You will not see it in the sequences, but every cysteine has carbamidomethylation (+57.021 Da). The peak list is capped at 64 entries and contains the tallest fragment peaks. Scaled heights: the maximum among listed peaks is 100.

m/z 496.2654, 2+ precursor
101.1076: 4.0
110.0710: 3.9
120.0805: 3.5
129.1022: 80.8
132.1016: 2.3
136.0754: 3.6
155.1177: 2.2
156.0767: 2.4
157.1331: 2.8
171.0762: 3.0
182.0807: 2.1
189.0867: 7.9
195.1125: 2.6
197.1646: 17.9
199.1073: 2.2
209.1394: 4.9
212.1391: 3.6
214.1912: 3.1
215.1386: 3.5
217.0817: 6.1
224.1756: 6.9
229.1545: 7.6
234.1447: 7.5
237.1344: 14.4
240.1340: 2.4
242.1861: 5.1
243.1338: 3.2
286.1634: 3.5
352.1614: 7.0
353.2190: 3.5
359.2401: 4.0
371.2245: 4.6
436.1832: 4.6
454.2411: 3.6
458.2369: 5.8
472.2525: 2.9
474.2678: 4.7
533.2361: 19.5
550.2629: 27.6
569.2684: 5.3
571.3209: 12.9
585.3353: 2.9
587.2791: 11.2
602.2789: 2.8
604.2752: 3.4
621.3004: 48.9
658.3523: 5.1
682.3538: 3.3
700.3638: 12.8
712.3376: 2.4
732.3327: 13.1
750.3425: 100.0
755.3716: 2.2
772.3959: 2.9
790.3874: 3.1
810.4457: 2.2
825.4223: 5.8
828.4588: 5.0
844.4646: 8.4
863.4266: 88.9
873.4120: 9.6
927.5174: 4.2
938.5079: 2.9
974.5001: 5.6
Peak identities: 182.0807 y1; 550.2629 y4; 621.3004 y5; 750.3425 y6; 863.4266 y7; 242.1861 b2; 371.2245 b3; 810.4457 b7; 436.1832 y3-NH3; 533.2361 y4-NH3; 604.2752 y5-NH3; 732.3327 y6-H2O; 224.1756 b2-H2O; 353.2190 b3-H2O; 101.1076 a1; 214.1912 a2; 215.1386 internal-LE-CO; 243.1338 internal-LE; 454.2411 internal-EAPR; 136.0754 imm(Y)
Shortlist:
* KLEAPRDY [near certain, 99%]
Mods: none | Formula: C44H70N12O14 | Precursor error: +2.8 ppm | Cleavages seen: 5 of 7 | From protein: Vitellogenin-2 (vit-2, P05690) | Protein positions: 1083-1090 | Organism: Caenorhabditis elegans | Measured neutral mass: 990.516 Da | Stretches of unproven order: P5-D7

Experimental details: Origin (species): Caenorhabditis elegans. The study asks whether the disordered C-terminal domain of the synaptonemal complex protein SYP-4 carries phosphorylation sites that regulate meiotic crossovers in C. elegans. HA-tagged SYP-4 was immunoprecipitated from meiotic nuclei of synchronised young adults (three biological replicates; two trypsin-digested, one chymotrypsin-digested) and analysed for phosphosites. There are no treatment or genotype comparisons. The sample: strain: syp-4::ha(ie29); gfp::cosa-1(meIs8); genotype: HA-tagged SYP-4, GFP-tagged COSA-1; material: meiotic nuclei from germline; time: young adult (48 hours after L1); medium: peptone-enriched nematode growth medium with E. coli OP50; treatment: bait: anti-HA antibody (SYP-4::HA); extract: anti-HA immunoprecipitation, in-gel digestion. Digested with chymotrypsin.